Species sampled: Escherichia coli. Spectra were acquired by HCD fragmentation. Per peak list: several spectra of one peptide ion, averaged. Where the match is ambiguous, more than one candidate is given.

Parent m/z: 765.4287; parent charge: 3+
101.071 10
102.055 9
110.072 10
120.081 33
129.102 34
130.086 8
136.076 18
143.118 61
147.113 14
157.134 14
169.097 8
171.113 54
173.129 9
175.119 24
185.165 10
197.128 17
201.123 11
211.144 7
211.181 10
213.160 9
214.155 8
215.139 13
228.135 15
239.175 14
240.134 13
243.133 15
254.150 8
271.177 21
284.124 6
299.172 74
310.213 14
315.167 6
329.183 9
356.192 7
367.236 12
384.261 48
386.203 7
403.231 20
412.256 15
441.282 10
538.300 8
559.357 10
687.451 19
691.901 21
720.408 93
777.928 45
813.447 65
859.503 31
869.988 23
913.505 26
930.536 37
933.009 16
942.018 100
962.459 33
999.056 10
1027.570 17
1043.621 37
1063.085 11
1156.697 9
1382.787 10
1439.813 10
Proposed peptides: {"GIAGIGSLADGPEILAGDKGTLIR": "99%"}
Modifications: none
Formula: C100H172N28O33
Calculated monoisotopic mass: 2293.2642 Da
Share of listed intensity explained: 72%
Residues whose order the peaks leave open: G1-I2, A3-G4, P12-E13, G17-D18, G20-I23
Matched peaks:
- 102.055: immonium E
- 143.118: a2+
- 171.113: b2+
- 173.129: int. SL-CO
- 175.119: y1+
- 197.128: int. TL-H2O
- 201.123: int. SL
- 214.155: a3+
- 215.139: int. TL
- 228.135: int. GIG
- 243.133: int. EI
- 271.177: y2-NH3+
- 284.124: int. GPE
- 299.172: b4+
- 315.167: int. GIGS
- 329.183: int. GSLA
- 384.261: y3-NH3+
- 412.256: b5+
- 538.300: b7-H2O+
- 559.357: y5+
- 687.451: y6+
- 691.901: y13++
- 720.408: y14++
- 777.928: y15++
- 813.447: y16++
- 859.503: y8+
- 869.988: y17++
- 913.505: y18++
- 930.536: y9+
- 933.009: y19-H2O++
- 942.018: y19++
- 1043.621: y10+
- 1156.697: y11+
- 1439.813: y14+